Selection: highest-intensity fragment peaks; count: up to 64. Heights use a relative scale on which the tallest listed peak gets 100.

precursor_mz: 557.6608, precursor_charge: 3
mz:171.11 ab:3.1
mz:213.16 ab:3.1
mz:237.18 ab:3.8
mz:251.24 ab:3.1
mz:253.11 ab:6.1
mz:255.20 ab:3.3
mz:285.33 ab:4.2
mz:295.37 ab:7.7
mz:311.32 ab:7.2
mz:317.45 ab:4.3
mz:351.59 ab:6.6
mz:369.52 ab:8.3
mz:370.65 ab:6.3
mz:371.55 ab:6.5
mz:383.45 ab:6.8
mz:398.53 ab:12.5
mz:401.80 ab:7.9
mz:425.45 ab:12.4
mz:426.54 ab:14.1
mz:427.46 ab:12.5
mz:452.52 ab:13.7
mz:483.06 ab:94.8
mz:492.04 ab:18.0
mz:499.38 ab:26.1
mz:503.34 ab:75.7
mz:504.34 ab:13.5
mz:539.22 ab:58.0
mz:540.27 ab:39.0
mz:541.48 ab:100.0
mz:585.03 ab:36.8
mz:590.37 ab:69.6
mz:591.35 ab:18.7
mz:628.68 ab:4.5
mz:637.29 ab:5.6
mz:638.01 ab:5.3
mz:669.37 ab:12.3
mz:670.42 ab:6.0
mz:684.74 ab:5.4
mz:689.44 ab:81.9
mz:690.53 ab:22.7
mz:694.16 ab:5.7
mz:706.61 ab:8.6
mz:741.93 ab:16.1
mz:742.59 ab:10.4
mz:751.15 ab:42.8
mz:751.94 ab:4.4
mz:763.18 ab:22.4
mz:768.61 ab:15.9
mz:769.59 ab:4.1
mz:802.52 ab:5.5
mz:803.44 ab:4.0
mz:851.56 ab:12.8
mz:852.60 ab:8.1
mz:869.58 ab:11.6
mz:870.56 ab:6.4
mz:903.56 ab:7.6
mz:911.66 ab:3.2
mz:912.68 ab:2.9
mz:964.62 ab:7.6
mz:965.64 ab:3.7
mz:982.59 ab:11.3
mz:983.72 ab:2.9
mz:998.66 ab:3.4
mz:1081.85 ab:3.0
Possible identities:
#1 AVNLTGLVTLVSGEGLK, probability 99%
Mods: none
Bonds covered: 11 of 16
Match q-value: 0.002
Termini: one end was not made by the enzyme
Peak labels:
503.34: y5
590.37: y6
689.44: y7
802.52: y8
401.80: y8(2+)
903.56: y9
452.52: y9(2+)
694.16: y14(2+)
751.15: y15(2+)
171.11: b2
285.33: b3
499.38: b5
669.37: b7
768.61: b8
869.58: b9
982.59: b10
492.04: b10(2+)
1081.85: b11
541.48: b11(2+)
585.03: b12(2+)
706.61: b15(2+)
763.18: b16(2+)
851.56: b9-H2O
426.54: b9-H2O(2+)
964.62: b10-H2O
483.06: b10-H2O(2+)
504.34: y5 M+1
591.35: y6 M+1
670.42: b7 M+1
690.53: y7 M+1
769.59: b8 M+1
852.60: b9-H2O M+1
870.56: b9 M+1
983.72: b10 M+1

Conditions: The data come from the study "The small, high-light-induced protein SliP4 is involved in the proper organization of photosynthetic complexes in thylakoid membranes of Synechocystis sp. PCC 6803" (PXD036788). Taxon: Synechocystis sp. PCC 6803. Protein cleavage by trypsin. Mass spectrometer used: LTQ Orbitrap Velos. Low-resolution MS/MS; allow 0.5 m/z on fragment masses.